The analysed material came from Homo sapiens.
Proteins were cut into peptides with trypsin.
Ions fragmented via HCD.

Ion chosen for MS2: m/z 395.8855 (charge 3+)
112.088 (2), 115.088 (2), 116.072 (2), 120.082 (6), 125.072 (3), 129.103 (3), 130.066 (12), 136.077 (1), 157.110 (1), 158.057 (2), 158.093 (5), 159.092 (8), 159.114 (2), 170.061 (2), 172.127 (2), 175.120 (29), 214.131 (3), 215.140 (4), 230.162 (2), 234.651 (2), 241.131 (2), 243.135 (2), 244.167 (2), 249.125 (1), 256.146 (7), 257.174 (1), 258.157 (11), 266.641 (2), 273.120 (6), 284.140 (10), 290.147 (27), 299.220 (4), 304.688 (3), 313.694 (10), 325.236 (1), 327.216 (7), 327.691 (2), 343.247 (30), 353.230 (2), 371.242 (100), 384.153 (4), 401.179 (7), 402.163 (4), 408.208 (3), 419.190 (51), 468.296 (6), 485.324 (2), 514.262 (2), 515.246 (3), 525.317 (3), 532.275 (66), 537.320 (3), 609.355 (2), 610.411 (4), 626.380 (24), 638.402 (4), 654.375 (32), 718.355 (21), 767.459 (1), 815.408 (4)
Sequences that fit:
- RTIPWLEDR (moderate)
- RTIPWLEN[Deamidated]R (very low)
Another sequence also explains some of the peaks.
Annotation for the leading candidate:
112.088 2 imm(R-NH3)
115.088 2 ?
116.072 2 ?
120.082 6 ?
125.072 3 ?
129.103 3 ?
130.066 12 ?
136.077 1 ?
157.110 1 y1-H2O
158.057 2 ?
158.093 5 y1-NH3
159.092 8 imm(W)
159.114 2 ?
170.061 2 ?
172.127 2 ?
175.120 29 y1
214.131 3 ?
215.140 4 int TI
230.162 2 a2
234.651 2 b4++
241.131 2 b2-NH3
243.135 2 int LE
244.167 2 ?
249.125 1 ?
256.146 7 int PW-CO
257.174 1 ?
258.157 11 b2
266.641 2 y4++
273.120 6 y2-NH3
284.140 10 int PW
290.147 27 y2
299.220 4 ?
304.688 3 ?
313.694 10 ?
325.236 1 ?
327.216 7 ?
327.691 2 b5++
343.247 30 a3
353.230 2 b3-H2O
371.242 100 b3
384.153 4 ?
401.179 7 y3-H2O
402.163 4 y3-NH3
408.208 3 y6++
419.190 51 y3
468.296 6 b4
485.324 2 ?
514.262 2 y4-H2O
515.246 3 y4-NH3
525.317 3 ?
532.275 66 y4
537.320 3 ?
609.355 2 ?
610.411 4 ?
626.380 24 a5
638.402 4 ?
654.375 32 b5
718.355 21 y5
767.459 1 b6
815.408 4 y6